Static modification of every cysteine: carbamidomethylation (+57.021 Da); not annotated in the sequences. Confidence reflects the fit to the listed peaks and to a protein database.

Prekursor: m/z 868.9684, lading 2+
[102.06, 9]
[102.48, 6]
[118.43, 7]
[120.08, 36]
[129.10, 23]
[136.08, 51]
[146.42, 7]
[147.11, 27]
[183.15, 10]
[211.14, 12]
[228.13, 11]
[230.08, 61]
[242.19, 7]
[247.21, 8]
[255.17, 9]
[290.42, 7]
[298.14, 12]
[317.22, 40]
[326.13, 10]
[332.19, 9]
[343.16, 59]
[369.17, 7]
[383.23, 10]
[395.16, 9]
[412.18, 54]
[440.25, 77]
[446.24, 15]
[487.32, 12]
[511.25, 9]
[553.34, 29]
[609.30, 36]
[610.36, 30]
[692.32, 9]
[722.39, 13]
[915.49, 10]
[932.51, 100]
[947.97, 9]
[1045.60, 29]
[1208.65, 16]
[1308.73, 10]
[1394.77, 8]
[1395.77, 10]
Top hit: NDLSVYLPILYNNAK (prob. 0.99)
Elemental formula: C80H125N19O24
Theoretical neutral mass: 1735.9145 Da
Mass error: +4.5 ppm
Protein: Cullin-associated NEDD8-dissociated protein 1 (cand1, Q86KD1)
Taxon: Dictyostelium discoideum
Observed mass: 1735.922 Da
Fragment ions: [(147.11, "y1"), (332.19, "y3"), (446.24, "y4"), (609.30, "y5"), (722.39, "y6"), (932.51, "y8"), (1045.60, "y9"), (1208.65, "y10"), (1394.77, "y12"), (230.08, "b2"), (343.16, "b3"), (692.32, "b6"), (129.10, "y1-H2O"), (915.49, "y8-NH3"), (326.13, "b3-NH3"), (412.18, "b4-H2O"), (511.25, "b5-H2O"), (183.15, "internal-LP-CO"), (211.14, "internal-LP"), (136.08, "Imm-Y"), (1395.77, "y12 iso1")]

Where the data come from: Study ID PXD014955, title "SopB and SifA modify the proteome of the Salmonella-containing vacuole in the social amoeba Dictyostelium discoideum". The study covers Dictyostelium discoideum and Salmonella enterica subsp. enterica serovar Typhimurium str. 14028S. Sample conditions: fraction: gel slice 3. The proteins underwent trypsin digestion. Fragmentation: HCD; instrument: Q Exactive.